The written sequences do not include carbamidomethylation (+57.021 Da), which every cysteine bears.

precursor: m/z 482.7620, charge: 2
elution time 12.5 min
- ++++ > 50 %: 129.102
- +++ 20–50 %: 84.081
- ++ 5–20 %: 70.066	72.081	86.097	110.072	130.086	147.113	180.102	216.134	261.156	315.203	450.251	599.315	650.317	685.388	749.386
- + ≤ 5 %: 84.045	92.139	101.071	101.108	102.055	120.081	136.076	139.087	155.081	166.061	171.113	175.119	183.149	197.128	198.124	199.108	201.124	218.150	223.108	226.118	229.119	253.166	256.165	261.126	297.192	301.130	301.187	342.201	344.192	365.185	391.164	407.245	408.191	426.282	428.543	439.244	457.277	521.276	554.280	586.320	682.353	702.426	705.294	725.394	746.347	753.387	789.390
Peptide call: SKVELM(+15.99)NK [0.99]
Modifications: oxidation on M6
Formula: C40H73N11O14S
Error: +3.7 ppm
Explained intensity: 71%
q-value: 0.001
Protein: Dihydroorotase (COPRO5265_0356, B5Y7H5)
Species: Coprothermobacter proteolyticus
Neutral mass: 963.509 Da
Peak identities:
72.081: imm. V
84.045: imm. E-H2O
84.081: imm. K-NH3
86.097: imm. L/I
101.108: imm. K
102.055: imm. E
129.102: y1-H2O+
130.086: y1-NH3+
147.113: y1+
198.124: b2-H2O+
199.108: b2-NH3+
216.134: b2+
261.156: y2+
297.192: b3-H2O+
315.203: b3+
342.201: VEL internal
344.192: y3-CH4SO+
391.164: y3-NH3+
407.245: y7-CH4SO++
408.191: y3+
439.244: y7++
457.277: y4-CH4SO+
521.276: y4+
586.320: y5-CH4SO+
650.317: y5+
685.388: y6-CH4SO+
749.386: y6+

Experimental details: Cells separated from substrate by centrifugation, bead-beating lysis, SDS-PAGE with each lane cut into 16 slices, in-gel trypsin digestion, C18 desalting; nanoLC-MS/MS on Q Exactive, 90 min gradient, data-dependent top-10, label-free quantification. Conditions of this sample: organism: SEM1b microbial consortium (Ruminiclostridium thermocellum, Coprothermobacter proteolyticus, Methanothermobacter thermautotrophicus and others); material: cells from culture; medium: spruce cellulose medium; time: 23 h. Digestion protease: trypsin. Instrument = Q Exactive; fragmentation = HCD.